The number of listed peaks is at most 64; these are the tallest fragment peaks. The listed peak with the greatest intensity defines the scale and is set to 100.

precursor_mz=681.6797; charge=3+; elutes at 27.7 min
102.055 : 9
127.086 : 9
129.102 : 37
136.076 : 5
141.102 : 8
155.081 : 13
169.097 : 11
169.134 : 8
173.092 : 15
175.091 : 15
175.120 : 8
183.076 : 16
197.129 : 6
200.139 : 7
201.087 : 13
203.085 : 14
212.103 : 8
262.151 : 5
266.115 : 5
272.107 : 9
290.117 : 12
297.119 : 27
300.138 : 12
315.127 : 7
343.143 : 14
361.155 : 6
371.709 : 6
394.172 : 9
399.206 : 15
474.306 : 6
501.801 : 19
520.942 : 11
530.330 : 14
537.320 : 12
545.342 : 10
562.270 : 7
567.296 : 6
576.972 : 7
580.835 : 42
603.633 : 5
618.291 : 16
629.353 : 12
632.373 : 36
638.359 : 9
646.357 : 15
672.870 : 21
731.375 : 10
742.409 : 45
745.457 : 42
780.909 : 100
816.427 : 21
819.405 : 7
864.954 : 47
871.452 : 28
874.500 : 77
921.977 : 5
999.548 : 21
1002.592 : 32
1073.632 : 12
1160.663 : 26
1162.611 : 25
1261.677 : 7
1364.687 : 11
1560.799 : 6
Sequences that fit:
- EANPAPVCVYKEPDLIER - 0.99
Elemental formula: C90H143N23O29S
Theoretical neutral mass: 2042.0143 Da
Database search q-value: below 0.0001
Protein match: Ribonuclease G (Amuc_0541, B2UP09)
Position in protein: 213-230
Taxon: Akkermansia muciniphila
Precursor neutral mass: 2042.017 Da
Order not shown by the fragments: E1-A2, P6-V7, P13-D14, L15-E17
Peak identities: y1 at 175.120, y4 at 530.330, y6 at 742.409, y6(2+) at 371.709, y7 at 871.452, y8 at 999.548, y9 at 1162.611, y10 at 1261.677, y11 at 1364.687, y13 at 1560.799, y13(2+) at 780.909, y14(2+) at 816.427, y15(2+) at 864.954, y15(3+) at 576.972, y16(2+) at 921.977, b2 at 201.087, b3 at 315.127, b2-H2O at 183.076, b3-H2O at 297.119, b4-H2O at 394.172, a1 at 102.055, a2 at 173.092, PA-CO internal at 141.102, PA internal at 169.097, PV-CO internal at 169.134, VC-CO internal at 175.091, PV internal at 197.129, VC internal at 203.085, NP internal at 212.103, PVC internal at 300.138, PVCV internal at 399.206, PVCVY internal at 562.270, PAPVCV internal at 567.296, Imm-Y at 136.076

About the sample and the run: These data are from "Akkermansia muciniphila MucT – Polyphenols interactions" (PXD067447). The sample analysed here came from Akkermansia muciniphila ATCC BAA-835. The study examines how the gut bacterium Akkermansia muciniphila MucT adapts at the proteome level to dietary proanthocyanidins, with attention to iron acquisition and xenosiderophore uptake. Cultures were grown in basal medium with cranberry PACs, grape skin PACs, urolithin A or a vehicle control, in triplicate, and harvested after 12 and 21 hours. The sample: strain: MucT (ATCC BAA-835); material: cells; medium: basal medium; treatment: vehicle control; time: 12 h. The enzyme used for digestion was trypsin. Acquired on Orbitrap Exploris 480 with HCD.